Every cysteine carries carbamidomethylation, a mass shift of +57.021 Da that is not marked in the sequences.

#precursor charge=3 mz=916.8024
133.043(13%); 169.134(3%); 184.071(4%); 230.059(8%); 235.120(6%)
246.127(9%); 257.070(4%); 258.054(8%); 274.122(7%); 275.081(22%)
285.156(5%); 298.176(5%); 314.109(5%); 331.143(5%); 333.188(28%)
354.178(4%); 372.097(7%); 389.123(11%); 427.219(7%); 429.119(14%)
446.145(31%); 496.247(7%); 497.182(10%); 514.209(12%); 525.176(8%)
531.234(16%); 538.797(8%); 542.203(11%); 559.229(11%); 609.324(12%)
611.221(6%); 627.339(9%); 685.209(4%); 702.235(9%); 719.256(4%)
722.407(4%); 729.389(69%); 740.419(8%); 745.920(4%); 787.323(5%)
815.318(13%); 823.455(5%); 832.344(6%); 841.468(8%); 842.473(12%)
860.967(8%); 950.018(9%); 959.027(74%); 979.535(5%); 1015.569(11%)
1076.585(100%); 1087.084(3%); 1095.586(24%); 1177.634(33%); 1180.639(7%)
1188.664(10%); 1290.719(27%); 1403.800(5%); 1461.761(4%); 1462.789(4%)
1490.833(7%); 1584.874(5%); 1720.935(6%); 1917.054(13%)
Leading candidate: CNNGICIPVTESILTPHIPALDGTR [99%]
PTMs: only the fixed ones | Chemical formula: C117H194N34O38S2 | Share of listed intensity explained: 83% | Backbone bonds with an ion: 16 of 24 | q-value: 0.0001 | From protein: Dickkopf-related protein 2 (Dkk2, Q9QYZ8) | Position in protein: 122-146 | Organism: Mus musculus | Measured neutral mass: 2747.385 Da
Peaks accounted for: 133.043 a1, 235.120 internal PH, 246.127 internal IC-CO, 257.070 b2-H2O, 258.054 b2-NH3, 274.122 internal IC, 275.081 b2, 285.156 internal NGI, 298.176 internal PVT, 331.143 internal GIC, 333.188 y3, 372.097 b3-NH3, 389.123 b3, 427.219 internal PVTE, 429.119 b4-NH3, 446.145 b4, 531.234 a5, 538.797 y10 2+, 542.203 b5-NH3, 559.229 b5, 627.339 internal PVTESI, 702.235 b6-NH3, 719.256 b6, 729.389 y7, 745.920 y14 2+, 815.318 b7-NH3, 832.344 b7, 842.473 y8, 860.967 y16 2+, 950.018 y18-H2O 2+, 959.027 y18 2+, 979.535 y9, 1015.569 y19 2+, 1076.585 y10, 1095.586 y20 2+, 1177.634 y11, 1180.639 y22 2+, 1290.719 y12, 1403.800 y13, 1490.833 y14, 1720.935 y16, 1917.054 y18

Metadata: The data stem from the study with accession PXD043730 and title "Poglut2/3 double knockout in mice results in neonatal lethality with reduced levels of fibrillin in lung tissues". Species sampled: Mus musculus. Digestion: trypsin. Acquisition details: instrument Q Exactive, fragmentation HCD.